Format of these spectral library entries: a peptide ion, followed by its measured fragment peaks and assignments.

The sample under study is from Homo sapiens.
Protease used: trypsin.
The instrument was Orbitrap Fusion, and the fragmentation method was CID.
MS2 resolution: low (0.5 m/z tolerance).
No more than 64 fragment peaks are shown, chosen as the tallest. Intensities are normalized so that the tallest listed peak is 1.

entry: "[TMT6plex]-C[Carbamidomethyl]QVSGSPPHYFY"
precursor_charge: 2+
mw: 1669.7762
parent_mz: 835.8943
m_z: [283.1, 415.9, 495.2, 518.3, 521.7, 567.3, 576.2, 581.3, 589.5, 590.3, 611.2, 617.3, 629.3, 642.2, 657.8, 662.8, 671.8, 704.3, 726.2, 727.6, 731.3, 736.4, 744.5, 745.4, 754.4, 761.4, 786.1, 795.2, 803.8, 812.6, 814.5, 815.1, 816.3, 817.5, 819.6, 820.4, 821.2, 823.4, 824.5, 826.9, 827.5, 830.4, 847.4, 848.4, 849.3, 870.5, 874.1, 883.3, 910.3, 915.3, 927.4, 931.9, 932.8, 945.3, 966.4, 967.4, 984.5, 1008.3, 1018.5, 1042.5, 1054.4, 1093.2, 1153.5, 1179.5]
rel_int: [0.02, 0.02, 0.02, 0.02, 0.02, 0.03, 0.16, 0.05, 0.02, 0.67, 0.02, 0.06, 0.02, 0.03, 0.26, 0.08, 1.00, 0.05, 0.05, 0.02, 0.09, 0.02, 0.04, 0.86, 0.02, 0.05, 0.03, 0.02, 0.08, 0.02, 0.02, 0.10, 0.02, 0.04, 0.02, 0.06, 0.02, 0.40, 0.03, 0.10, 0.02, 0.04, 0.02, 0.54, 0.04, 0.02, 0.02, 0.04, 0.02, 0.02, 0.03, 0.02, 0.02, 0.02, 0.02, 0.02, 0.02, 0.02, 0.02, 0.02, 0.03, 0.02, 0.02, 0.07]
ion: [null, null, null, "b2", null, null, null, null, "a3", "b9 2+", null, "b3", "y4", null, null, "b10-H2O 2+", "b10 2+", "b4", "y5", null, null, null, null, "b11 2+", null, "b5", null, null, null, null, null, null, null, null, null, "a6", null, "y6", "y6 isotope", "p-H2O 2+", null, "b6-H2O", null, "b6", "b6 isotope", null, null, null, "y7", null, "b7-H2O", null, null, null, null, null, null, null, null, "b8", "y9", null, null, "b9"]
Certainty: 0.99